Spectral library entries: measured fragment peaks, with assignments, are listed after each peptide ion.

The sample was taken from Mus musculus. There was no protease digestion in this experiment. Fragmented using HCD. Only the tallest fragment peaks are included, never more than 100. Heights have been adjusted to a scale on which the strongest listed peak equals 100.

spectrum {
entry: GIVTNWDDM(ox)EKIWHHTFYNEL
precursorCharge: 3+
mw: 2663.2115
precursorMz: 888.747
143.118  100.00 <a2+>
171.113  66.02 <b2+>
129.103  58.20
120.081  42.99 <Imm-F>
136.076  33.37 <Imm-Y>
201.124  24.16 <internal VT>
102.056  23.90 <Imm-E>
110.072  22.23 <Imm-H>
270.182  20.58 <b3+>
243.134  18.62 <y2-H2O+>
159.092  17.07 <Imm-W>
132.102  16.06 <y1+>
173.129  14.37 <internal VT-CO>
101.072  14.09
216.098  13.60 <internal TN>
225.160  11.98
1198.028  11.53 <y18++>
197.129  10.50
183.150  9.93
244.093  9.75 <internal NE>
371.230  9.03 <b4+>
213.087  9.01
185.092  8.60
130.065  7.97
1148.006  7.81 <y17++ isotope>
1247.565  7.46 <y19++>
190.054  7.08
129.066  6.93
1090.984  6.77 <y16++ isotope>
183.113  6.74 <internal VT-H2O>
240.135  6.63
226.119  6.60
184.074  6.59
229.119  6.34
211.144  6.01
169.134  5.98
130.050  5.90
134.045  5.74
123.081  5.69
923.425  5.39 <y7+>
1132.982  5.31
136.062  5.28
227.103  5.21
226.083  5.15 <internal NE-H2O>
199.108  5.12
277.119  5.06
155.082  5.03
104.053  5.01 <Imm-M>
997.440  4.94 <y15++>
199.072  4.92
315.167  4.87 <internal VTN>
215.139  4.86
159.077  4.79
217.082  4.75
245.077  4.62
620.027  4.43
169.097  4.35
297.156  4.32 <internal VTN-H2O>
364.187  4.25
1246.565  4.22 <y9+>
860.460  4.17
167.082  4.16
1166.028  4.14 <y18-CH4SO++>
157.098  4.07
141.102  4.06
185.165  4.05
115.087  4.03
147.077  4.02
241.082  4.00
166.087  4.00
181.061  3.98
1060.485  3.90 <y8+>
116.071  3.89
171.077  3.89
1147.503  3.84 <y17++>
169.086  3.73
226.155  3.68
187.072  3.63
213.124  3.63
200.140  3.59
375.188  3.58 <y3+>
201.087  3.56
357.178  3.52 <y3-H2O+>
114.055  3.48
242.150  3.47
353.219  3.42 <b4-H2O+>
186.124  3.38
258.109  3.38
212.103  3.37
273.135  3.34
109.065  3.32
173.092  3.28
186.088  3.27
1239.056  3.23 <y19-NH3++>
1090.482  3.18 <y16++>
1189.523  3.16 <y18-NH3++>
274.092  3.12
182.082  3.10
259.093  3.09
138.055  3.01
}
Posterior probability: 99%